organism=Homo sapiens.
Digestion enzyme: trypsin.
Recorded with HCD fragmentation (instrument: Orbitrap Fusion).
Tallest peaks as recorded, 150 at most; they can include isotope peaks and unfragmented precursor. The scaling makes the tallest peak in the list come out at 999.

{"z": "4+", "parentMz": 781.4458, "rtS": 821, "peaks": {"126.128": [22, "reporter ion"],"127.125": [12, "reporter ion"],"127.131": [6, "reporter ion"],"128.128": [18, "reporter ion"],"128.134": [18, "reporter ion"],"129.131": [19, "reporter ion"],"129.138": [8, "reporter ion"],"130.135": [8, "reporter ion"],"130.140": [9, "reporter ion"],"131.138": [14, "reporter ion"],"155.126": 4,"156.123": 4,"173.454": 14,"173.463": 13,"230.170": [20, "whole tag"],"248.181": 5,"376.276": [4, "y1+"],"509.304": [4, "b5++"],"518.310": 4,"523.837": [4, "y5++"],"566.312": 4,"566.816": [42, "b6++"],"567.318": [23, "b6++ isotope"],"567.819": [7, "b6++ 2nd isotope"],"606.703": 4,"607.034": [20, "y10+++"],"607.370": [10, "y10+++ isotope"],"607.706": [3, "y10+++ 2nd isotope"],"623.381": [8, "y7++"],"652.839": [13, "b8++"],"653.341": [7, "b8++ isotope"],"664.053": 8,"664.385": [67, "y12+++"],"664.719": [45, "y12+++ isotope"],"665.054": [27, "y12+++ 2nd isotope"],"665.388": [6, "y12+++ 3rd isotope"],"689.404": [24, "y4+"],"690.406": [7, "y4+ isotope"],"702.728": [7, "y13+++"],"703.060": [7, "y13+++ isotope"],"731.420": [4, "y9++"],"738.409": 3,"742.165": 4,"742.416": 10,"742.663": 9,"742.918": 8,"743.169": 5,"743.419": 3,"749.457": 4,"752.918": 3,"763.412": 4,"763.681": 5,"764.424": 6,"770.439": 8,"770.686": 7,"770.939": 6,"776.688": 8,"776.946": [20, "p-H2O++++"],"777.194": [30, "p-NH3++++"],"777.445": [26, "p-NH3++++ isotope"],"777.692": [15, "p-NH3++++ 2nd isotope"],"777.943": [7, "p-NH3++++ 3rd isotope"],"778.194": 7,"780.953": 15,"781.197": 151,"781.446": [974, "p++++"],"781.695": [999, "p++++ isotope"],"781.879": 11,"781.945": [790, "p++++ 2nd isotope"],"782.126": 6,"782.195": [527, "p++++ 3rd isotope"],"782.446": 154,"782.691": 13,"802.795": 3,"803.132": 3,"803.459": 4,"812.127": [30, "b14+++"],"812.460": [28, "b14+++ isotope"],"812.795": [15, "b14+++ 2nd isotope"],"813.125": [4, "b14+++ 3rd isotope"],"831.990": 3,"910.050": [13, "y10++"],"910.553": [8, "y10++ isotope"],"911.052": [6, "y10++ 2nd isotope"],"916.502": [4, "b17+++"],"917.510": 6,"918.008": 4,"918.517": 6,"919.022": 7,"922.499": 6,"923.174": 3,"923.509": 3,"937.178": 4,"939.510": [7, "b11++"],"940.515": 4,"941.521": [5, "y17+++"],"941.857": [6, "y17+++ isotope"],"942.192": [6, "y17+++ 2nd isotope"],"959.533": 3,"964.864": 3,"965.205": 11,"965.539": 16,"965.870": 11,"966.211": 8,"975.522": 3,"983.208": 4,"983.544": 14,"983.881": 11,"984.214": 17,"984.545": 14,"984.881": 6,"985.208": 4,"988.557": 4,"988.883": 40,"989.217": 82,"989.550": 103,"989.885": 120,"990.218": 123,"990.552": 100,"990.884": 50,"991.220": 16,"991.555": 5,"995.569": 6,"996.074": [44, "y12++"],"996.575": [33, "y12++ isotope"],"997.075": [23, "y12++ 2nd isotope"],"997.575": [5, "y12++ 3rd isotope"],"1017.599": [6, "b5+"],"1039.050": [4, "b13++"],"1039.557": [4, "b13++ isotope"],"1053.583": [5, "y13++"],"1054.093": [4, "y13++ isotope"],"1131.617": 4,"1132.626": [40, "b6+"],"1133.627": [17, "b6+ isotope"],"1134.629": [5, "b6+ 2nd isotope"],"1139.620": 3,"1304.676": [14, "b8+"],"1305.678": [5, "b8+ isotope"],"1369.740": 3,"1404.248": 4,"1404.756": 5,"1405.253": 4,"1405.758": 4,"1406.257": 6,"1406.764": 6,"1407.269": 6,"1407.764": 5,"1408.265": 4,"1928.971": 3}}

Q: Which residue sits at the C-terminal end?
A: Lysine, written K.

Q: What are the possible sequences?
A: {"[+229.1629]-ATEK[+229.1629]EN[+0.9840]GDK[+229.1629]SEAQK[+229.1629]PSEK[+229.1629]": "confident"}

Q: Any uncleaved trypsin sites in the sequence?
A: No cut occurred after K4 and K9, so the count is 2.

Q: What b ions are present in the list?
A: b5, b6, b8, b11, b13, b14 and b17.

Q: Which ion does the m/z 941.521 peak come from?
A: m/z 941.521 = y17+++; the last 17 residues (TEKENGDKSEAQKPSEK), charge 3+.